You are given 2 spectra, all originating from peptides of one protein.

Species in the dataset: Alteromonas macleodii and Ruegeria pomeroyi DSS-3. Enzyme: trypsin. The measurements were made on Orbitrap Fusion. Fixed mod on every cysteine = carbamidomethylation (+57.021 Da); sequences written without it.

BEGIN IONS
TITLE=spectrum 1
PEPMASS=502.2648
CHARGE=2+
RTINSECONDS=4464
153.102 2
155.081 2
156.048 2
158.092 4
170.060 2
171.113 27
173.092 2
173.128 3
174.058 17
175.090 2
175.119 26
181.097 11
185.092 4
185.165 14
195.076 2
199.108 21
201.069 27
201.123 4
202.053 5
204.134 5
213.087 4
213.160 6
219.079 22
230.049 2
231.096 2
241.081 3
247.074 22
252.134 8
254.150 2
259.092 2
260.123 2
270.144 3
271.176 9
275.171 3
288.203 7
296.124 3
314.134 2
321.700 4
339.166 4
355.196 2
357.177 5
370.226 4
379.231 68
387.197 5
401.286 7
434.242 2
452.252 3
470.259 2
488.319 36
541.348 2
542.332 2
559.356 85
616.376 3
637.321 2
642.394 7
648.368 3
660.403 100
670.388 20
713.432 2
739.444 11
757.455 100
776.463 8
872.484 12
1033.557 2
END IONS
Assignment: MDPTASILR
Confidence: 99%
Other contenders: none
Fragment annotation: 660.403 y6; 757.455 y7; 559.356 y5; 379.231 y7^2; 488.319 y4; 171.113 int. PT-CO; 175.119 y1; 219.079 a2; 247.074 b2; 199.108 int. PT; 872.484 y8; 181.097 int. PT-H2O; 739.444 y7-H2O; 271.176 y2-NH3; 252.134 int. PTA-H2O; 288.203 y2; 401.286 y3; 642.394 y6-H2O; 357.177 int. PTAS; 158.092 y1-NH3; 370.226 y7-H2O^2; 201.123 int. SI; 213.087 int. DP; 185.092 int. DP-CO; 321.700 y6-H2O^2; 270.144 int. PTA; 173.128 int. SI-CO; 296.124 int. DPT-H2O; 314.134 int. DPT; 155.081 int. TA-H2O; 173.092 int. TA; 470.259 int. PTASI; 260.123 int. TAS; 541.348 y5-H2O; 542.332 y5-NH3

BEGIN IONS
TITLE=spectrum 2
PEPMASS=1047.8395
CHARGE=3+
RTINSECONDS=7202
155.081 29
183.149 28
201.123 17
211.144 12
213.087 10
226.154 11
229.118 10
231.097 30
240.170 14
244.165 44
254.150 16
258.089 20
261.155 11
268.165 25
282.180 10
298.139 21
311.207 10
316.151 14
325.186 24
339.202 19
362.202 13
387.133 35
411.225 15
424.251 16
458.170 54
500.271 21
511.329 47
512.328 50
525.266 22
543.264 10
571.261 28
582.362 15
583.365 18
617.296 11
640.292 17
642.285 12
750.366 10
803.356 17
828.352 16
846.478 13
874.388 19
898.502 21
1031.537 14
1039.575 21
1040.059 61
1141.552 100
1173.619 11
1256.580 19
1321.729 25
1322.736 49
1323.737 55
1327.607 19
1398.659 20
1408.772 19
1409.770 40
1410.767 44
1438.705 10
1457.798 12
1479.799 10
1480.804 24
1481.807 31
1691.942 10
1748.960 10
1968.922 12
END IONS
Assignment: DLSLAYSPGVAVPCEAIAADPGLAYDYTNK
Confidence: 99%
Other contenders: none
Fragment annotation: 1141.552 y10; 458.170 int. PCEA; 387.133 int. PCE; 268.165 int. AVP; 325.186 int. PGVA; 525.266 y4; 298.139 b3-H2O; 500.271 b5; 1398.659 y13; 874.388 y7; 1256.580 y11; 339.202 int. PGLA; 1327.607 y12; 201.123 a2; 640.292 y5; 803.356 y6; 254.150 int. PGV; 411.225 b4-H2O; 316.151 b3; 362.202 y3; 1173.619 b12; 617.296 int. PGLAYD; 261.155 y2; 750.366 b7; 229.118 b2

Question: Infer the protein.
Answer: NADP-dependent malic enzyme (maeB, Q5LWG9, Ruegeria pomeroyi).

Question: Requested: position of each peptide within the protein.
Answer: DLSLAYSPGVAVPCEAIAADPGLAYDYTNK (36-65), MDPTASILR (424-432).

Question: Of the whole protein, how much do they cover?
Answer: Coverage by residue: 39 of 751 (5%).